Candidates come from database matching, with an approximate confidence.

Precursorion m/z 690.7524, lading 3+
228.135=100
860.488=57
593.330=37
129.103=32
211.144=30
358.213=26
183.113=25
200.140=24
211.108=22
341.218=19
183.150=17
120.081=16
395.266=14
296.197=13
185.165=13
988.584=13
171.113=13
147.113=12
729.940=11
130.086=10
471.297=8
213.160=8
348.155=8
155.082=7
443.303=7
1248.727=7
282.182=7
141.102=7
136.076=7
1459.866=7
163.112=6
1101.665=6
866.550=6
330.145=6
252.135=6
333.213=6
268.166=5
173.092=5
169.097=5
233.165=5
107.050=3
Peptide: LNLVATPLFLKPGIPYSVK
ID confidence: 99%
Modified residues: none
Precursor error: +3.1 ppm
Cleavages seen: 10 of 18
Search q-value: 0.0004
Protein match: Complement C5 (C5, A0A9L0RMF3)
Location: 354-372
Taxon: Equus caballus
Annotated peaks:
y1: 147.113
y3: 333.213
y5: 593.330
y8: 860.488
y9: 988.584
y10: 1101.665
y11: 1248.727
y13++: 729.940
b2: 228.135
b3: 341.218
y1-H2O: 129.103
y1-NH3: 130.086
b2-NH3: 211.108
a2: 200.140
int(PG): 155.082
int(VA): 171.113
int(AT): 173.092
int(PL-CO): 183.150
int(LV-CO): 185.165
int(PL): 211.144
int(LV): 213.160
int(PGI): 268.166
int(PYS-H2O): 330.145
int(PYS): 348.155
int(PLF): 358.213
int(PLFL): 471.297
Imm-F: 120.081
Imm-Y: 136.076

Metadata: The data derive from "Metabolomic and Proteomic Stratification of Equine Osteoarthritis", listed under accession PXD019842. The specimen is from Equus caballus. Proteolysis: trypsin. Mass spectrometer used: Q Exactive.